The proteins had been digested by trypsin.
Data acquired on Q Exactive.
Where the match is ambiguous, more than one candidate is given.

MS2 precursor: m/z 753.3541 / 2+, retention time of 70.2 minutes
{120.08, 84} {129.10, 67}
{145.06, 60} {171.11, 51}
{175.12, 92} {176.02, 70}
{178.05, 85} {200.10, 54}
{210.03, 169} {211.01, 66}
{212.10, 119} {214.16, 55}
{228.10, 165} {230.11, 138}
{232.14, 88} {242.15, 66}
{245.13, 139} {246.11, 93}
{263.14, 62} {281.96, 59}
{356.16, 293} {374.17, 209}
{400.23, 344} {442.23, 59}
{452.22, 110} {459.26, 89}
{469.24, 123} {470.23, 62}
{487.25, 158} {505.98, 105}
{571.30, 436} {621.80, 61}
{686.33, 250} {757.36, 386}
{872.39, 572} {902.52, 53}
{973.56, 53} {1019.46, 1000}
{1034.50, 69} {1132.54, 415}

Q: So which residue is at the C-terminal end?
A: Arginine, R.

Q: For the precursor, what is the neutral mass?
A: 1504.694 Da, from (m/z − 1.00728) × 2.

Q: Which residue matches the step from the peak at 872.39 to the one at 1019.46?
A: For a gap of 147.07, the match is phenylalanine (F), with residue mass 147.07.

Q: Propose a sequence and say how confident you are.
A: SGTQLFDADGNPAGR - firm, 99%

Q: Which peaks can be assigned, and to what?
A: 120.08 -> immonium F, 145.06 -> b2, 175.12 -> y1, 212.10 -> int. NP, 214.16 -> int. QL-CO, 228.10 -> b3-H2O, 230.11 -> int. TQ, 232.14 -> y2, 242.15 -> int. QL, 246.11 -> b3, 356.16 -> b4-H2O, 374.17 -> b4, 400.23 -> y4, 459.26 -> a5, 469.24 -> b5-H2O, 487.25 -> b5, 571.30 -> y6, 621.80 -> y12-H2O(2+), 686.33 -> y7, 757.36 -> y8, 872.39 -> y9, 1019.46 -> y10, 1132.54 -> y11

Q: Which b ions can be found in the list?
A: b2, b3, b4 and b5.